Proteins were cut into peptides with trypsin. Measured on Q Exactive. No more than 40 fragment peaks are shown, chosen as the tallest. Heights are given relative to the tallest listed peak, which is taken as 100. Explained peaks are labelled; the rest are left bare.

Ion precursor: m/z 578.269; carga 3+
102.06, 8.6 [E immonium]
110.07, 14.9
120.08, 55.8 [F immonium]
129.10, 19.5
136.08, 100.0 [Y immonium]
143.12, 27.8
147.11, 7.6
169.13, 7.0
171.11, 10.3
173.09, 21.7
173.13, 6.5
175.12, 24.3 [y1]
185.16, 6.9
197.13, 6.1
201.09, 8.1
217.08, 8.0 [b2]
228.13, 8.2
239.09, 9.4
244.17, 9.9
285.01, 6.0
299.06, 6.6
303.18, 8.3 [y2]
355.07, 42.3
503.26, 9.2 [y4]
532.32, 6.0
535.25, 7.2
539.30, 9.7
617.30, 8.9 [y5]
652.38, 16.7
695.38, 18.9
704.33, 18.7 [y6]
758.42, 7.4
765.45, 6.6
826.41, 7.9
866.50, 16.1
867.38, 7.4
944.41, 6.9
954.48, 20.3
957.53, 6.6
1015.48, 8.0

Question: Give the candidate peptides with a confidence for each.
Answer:
* SEINAGFFYSNAEQR 99%

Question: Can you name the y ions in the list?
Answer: y1, y2, y4, y5 and y6.